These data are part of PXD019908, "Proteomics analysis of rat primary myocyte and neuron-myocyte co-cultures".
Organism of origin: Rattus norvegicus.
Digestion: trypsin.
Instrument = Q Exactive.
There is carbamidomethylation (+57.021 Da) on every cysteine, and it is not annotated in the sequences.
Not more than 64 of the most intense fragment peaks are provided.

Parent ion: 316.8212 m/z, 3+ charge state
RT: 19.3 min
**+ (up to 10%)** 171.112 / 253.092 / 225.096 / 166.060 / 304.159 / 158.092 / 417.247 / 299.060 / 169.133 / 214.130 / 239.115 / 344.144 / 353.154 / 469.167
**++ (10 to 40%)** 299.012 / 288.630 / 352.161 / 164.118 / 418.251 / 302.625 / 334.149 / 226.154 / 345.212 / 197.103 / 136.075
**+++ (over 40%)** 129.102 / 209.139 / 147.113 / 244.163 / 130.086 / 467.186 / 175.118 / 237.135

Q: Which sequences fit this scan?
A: HVDDHTPK
Confidence in the match: high

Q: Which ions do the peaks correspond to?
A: 129.102 y1-H2O, 209.139 a2, 147.113 y1, 244.163 y2, 130.086 y1-NH3, 467.186 b4, 237.135 b2, 352.161 b3, 302.625 b5 2+, 334.149 b3-H2O, 226.154 y2-H2O, 345.212 y3, 253.092 internal DH, 225.096 b4-H2O 2+, 239.115 internal HT, 344.144 b6-H2O 2+, 353.154 b6 2+, 469.167 internal DDHT

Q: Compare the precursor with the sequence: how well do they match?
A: From the calculated m/z, 316.8226, an error of -4.5 ppm follows.

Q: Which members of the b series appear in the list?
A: b2, b3, b4, b5 and b6.